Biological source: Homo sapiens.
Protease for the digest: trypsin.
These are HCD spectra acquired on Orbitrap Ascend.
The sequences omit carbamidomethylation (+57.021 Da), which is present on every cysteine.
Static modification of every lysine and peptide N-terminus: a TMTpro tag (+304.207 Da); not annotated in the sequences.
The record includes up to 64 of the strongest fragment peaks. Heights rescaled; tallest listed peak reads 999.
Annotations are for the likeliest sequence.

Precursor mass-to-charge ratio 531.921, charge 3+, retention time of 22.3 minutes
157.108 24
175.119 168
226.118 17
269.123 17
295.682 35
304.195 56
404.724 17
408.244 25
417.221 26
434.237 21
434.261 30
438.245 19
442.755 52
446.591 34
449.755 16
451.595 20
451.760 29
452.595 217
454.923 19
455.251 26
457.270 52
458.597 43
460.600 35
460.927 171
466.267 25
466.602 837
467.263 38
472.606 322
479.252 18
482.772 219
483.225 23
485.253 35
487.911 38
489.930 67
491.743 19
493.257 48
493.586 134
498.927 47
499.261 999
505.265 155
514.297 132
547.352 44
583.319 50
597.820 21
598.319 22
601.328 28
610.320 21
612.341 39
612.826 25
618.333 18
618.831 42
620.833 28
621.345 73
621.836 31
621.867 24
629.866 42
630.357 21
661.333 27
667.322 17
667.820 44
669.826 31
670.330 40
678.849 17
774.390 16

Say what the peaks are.
175.119 y1, 514.297 y4, 434.261 b1, 295.682 b2^2, 157.108 y1-18, 583.319 y5-98, 408.244 b4-98^2, 491.743 b5-98^2, 661.333 b8-98^2, 499.261 p-98^3

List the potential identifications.
ERS(+79.97)RS(+79.97)PIER (almost certain)

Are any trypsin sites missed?
Yes: after R2 and R4 (2 in all).

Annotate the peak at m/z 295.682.
The peak at m/z 295.682 is b2^2: the first 2 residues (ER), charge 2+.

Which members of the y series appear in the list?
y1 and y4.

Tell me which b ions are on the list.
b1 and b2.